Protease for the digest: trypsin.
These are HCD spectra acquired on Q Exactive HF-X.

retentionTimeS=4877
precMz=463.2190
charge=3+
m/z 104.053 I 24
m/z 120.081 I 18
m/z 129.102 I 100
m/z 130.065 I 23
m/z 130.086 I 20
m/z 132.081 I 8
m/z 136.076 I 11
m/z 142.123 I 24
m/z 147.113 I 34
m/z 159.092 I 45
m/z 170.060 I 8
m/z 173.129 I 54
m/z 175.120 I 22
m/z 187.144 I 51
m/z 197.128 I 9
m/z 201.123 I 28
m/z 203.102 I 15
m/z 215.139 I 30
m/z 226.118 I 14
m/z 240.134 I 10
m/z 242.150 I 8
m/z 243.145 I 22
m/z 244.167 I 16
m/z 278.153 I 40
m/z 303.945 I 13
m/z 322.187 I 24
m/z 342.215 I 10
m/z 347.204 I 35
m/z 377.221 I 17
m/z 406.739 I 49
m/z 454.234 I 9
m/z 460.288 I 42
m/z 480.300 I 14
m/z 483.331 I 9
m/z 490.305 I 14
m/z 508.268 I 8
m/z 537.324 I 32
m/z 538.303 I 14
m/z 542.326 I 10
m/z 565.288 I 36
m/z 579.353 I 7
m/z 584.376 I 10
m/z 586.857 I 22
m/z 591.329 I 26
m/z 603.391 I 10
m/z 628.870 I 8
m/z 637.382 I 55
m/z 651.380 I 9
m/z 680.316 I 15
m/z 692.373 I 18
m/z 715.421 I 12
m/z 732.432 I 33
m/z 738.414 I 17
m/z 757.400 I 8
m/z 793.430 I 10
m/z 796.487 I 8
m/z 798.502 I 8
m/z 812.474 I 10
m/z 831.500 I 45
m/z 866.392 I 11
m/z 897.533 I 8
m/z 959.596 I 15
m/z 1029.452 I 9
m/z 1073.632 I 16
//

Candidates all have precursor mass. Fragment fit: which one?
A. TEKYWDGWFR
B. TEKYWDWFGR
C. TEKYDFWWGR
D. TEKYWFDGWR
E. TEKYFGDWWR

Best fit: A

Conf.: 0.99
Matched peaks: imm. F = 120.081, imm. Y = 136.076, imm. W = 159.092, y1 = 175.120, a2 = 203.102, y2 = 322.187, y3 = 508.268, y4 = 565.288, y5 = 680.316, y6 = 866.392, y7 = 1029.452
Probably co-isolated: LKGAILTTMLATR, charge 3, m/z 463.62; its peaks: y3 = 347.204, y4 = 460.288, b5 = 483.331, y5 = 591.329, y6 = 692.373